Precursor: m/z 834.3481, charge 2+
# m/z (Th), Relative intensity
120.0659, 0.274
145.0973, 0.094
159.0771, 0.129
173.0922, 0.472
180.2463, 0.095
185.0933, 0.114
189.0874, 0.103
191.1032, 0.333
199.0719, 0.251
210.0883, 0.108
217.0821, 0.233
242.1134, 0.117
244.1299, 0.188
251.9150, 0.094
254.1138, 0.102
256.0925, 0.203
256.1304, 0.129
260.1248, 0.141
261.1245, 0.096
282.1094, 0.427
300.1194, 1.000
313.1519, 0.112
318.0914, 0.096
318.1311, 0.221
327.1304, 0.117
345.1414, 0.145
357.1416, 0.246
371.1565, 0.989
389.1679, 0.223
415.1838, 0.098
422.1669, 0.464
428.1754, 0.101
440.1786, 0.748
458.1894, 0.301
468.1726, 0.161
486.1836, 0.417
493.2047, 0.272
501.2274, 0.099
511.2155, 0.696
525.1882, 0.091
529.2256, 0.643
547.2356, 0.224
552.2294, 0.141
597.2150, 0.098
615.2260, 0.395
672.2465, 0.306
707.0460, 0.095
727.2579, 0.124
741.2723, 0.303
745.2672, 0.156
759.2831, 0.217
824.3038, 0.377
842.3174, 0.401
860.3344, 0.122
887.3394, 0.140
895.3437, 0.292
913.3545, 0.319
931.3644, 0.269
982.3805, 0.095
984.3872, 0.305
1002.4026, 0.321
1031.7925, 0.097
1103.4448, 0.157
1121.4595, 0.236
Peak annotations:
ion	m/z
y1 +T	120.0659
y2 +A	191.1032
y12	1121.4595
b2 +DT	217.0821
b3 +T	318.1311
b4 +A	389.1679
b6 +SA	547.2356
y2-H2O	173.0922
y3-H2O	244.1299
y12-H2O	1103.4448
b2-H2O	199.0719
b3-H2O	300.1194
b4-H2O	371.1565
b5-H2O	458.1894
b6-H2O	529.2256
a2	189.0874
internal TAS-H2O	242.1134
internal SAP	256.1304
internal TAS	260.1248
internal SDD	318.0914
internal PASDD	486.1836
internal PASDDE	615.2260
Candidate: DTTASAPASDDEGSTAAT
Certainty: 90%
Modifications: none
Chemical formula: C64H102N18O34
Theoretical neutral mass: 1666.6806 Da
Precursor error: +0.6 ppm
Intensity explained: 44%
Cleavages seen: 6 of 17
Observed mass: 1666.682 Da

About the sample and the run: Peptides were produced with Asp-N as the protease. Precursors were fragmented using HCD; instrument: Orbitrap Exploris 480.